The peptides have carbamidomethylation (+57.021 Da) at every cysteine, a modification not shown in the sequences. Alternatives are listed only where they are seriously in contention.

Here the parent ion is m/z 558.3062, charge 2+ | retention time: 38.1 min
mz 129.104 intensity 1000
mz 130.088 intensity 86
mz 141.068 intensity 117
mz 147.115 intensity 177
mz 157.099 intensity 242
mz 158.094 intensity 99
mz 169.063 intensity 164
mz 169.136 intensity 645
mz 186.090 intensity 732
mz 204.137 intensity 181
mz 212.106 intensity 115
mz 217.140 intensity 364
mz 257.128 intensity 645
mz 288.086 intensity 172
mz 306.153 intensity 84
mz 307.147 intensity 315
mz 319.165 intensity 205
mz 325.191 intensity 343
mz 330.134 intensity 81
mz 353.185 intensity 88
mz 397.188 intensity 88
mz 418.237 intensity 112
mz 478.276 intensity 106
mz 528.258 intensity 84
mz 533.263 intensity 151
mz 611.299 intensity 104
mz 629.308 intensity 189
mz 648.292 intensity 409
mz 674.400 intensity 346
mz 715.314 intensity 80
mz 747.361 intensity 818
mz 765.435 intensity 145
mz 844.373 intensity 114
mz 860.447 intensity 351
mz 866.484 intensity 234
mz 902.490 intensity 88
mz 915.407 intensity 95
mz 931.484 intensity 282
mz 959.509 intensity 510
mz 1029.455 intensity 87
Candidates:
  GVGGGNPVTMVK [very likely]
Elemental formula: C47H82N14O15S
Calculated mass: 1114.5805 Da
Bond coverage: 5 of 11
Species: Carnobacterium maltaromaticum
Observed mass: 1114.598 Da
Fragment annotation:
129.104 a2
130.088 y1-17
147.115 y1
157.099 b2
478.276 y4
674.400 y6
902.490 y9
959.509 y10

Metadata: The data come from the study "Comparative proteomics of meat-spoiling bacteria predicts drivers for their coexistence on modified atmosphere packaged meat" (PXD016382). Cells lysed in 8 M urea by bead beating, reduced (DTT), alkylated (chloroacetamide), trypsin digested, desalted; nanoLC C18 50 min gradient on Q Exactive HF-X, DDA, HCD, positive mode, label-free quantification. Sample conditions: material: bacterial cells; medium: meat simulation medium; time: exponential growth phase. The protein sample was treated with trypsin for digestion. Data were collected with HCD fragmentation on Q Exactive HF-X.